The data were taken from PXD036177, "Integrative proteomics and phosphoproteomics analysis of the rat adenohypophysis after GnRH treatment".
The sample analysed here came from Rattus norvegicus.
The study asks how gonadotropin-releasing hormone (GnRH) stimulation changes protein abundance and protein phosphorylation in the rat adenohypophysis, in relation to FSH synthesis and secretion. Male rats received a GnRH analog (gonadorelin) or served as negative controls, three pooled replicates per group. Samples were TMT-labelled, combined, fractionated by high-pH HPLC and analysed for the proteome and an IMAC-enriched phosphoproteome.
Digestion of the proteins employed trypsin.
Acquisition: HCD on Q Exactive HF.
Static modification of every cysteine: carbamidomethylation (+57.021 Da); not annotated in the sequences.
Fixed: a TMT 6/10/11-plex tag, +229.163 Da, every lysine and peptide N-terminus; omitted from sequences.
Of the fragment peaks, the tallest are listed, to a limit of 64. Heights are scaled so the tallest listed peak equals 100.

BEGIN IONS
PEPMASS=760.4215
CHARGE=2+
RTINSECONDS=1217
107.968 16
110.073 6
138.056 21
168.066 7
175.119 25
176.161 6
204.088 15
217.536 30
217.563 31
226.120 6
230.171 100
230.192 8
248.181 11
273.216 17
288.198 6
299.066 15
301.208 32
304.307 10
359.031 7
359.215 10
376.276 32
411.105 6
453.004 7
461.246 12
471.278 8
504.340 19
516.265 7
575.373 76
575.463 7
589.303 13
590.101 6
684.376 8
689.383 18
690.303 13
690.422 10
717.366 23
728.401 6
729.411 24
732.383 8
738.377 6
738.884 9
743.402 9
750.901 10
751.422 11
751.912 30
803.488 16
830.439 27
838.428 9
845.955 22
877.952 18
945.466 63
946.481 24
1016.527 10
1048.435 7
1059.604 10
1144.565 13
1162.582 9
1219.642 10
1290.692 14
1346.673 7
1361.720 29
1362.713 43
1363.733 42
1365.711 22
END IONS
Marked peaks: 376.276: y1 +K, 504.340: y2 +Q, 575.373: y3 +A, 803.488: y5 +LD, 1059.604: y7 +QQ, 1219.642: y8 +C, 301.208: b1 +A, 461.246: b2 +C, 589.303: b3 +Q, 717.366: b4 +Q, 830.439: b5 +L, 945.466: b6 +D, 1144.565: b8 +AQ, 273.216: a1, 751.422: parent-H2O++, 751.912: parent-NH3++, 230.171: intact tag
Best candidate: ACQQLDAQK 99%
Chemical formula: C58[13C]8H112N16[15N]2O20S | Calculated monoisotopic mass: 1518.8230 Da | Precursor error: +3.6 ppm | Intensity explained: 44% | Organism: Rattus norvegicus | Observed mass: 1518.828 Da | Residues the ladder does not order: none